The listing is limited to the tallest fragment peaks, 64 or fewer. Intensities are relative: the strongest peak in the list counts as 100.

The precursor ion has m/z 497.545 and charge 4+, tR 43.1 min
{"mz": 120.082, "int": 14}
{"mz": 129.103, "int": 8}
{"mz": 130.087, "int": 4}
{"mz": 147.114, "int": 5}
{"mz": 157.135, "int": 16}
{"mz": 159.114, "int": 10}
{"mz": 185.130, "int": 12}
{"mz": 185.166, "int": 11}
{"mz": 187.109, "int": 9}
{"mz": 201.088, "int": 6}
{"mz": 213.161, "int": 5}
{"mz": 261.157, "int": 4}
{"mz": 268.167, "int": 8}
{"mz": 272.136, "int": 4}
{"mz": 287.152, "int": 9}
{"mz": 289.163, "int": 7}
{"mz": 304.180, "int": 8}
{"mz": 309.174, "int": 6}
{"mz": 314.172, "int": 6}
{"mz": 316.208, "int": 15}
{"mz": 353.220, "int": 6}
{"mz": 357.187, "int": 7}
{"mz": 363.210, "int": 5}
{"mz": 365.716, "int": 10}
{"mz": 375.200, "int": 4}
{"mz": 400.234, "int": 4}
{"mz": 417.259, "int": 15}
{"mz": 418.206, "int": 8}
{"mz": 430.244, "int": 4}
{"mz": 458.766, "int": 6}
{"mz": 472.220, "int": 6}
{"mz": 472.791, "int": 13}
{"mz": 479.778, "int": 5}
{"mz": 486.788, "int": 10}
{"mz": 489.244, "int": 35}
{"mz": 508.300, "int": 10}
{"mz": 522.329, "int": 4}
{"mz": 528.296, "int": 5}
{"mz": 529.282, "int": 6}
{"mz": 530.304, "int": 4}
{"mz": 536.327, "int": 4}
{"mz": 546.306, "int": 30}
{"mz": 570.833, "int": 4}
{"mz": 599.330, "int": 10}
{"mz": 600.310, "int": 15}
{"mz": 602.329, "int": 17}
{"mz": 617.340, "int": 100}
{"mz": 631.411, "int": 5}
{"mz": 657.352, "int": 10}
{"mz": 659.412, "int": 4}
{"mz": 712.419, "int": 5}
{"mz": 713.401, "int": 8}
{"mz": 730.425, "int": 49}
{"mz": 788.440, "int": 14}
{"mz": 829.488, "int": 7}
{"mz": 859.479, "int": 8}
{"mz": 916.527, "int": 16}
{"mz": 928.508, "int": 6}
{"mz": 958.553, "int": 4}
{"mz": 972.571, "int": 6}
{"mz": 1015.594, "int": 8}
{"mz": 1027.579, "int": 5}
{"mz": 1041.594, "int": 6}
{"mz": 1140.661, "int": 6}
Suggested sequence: FRKNLEAIVSVIAERNK [high]
Molecular formula: C88H151N27O25
Calculated mass: 1986.1374 Da
Taxon: Homo sapiens
Measured neutral mass: 1986.151 Da
Matched peaks: 120.082 = imm(F); 129.103 = y(1)-H2O; 130.087 = y(1)-NH3; 147.114 = y(1); 157.135 = AI-CO internal; 159.114 = VS-CO internal; 185.130 = AI internal; 185.166 = IV-CO internal; 187.109 = VS internal; 201.088 = EA internal; 213.161 = IV internal; 261.157 = y(2); 287.152 = b(2)-NH3; 304.180 = b(2); 309.174 = y(5)^2; 314.172 = LEA internal; 357.187 = AER internal; 365.716 = y(6)^2; 400.234 = y(3)-NH3; 417.259 = y(3); 430.244 = b(7)^2; 458.766 = y(8)^2; 486.788 = b(8)^2; 508.300 = y(9)^2; 528.296 = y(4)-H2O; 536.327 = b(9)^2; 546.306 = y(4); 570.833 = b(10)-H2O^2; 599.330 = y(5)-H2O; 600.310 = y(5)-NH3; 617.340 = y(5); 631.411 = a(5); 659.412 = b(5); 712.419 = y(6)-H2O; 713.401 = y(6)-NH3; 730.425 = y(6); 788.440 = b(6); 829.488 = y(7); 859.479 = b(7); 916.527 = y(8); 972.571 = b(8); 1015.594 = y(9); 1140.661 = b(10)-H2O

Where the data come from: Material from Homo sapiens was analysed. The digest was prepared with trypsin. Fragmentation method: HCD.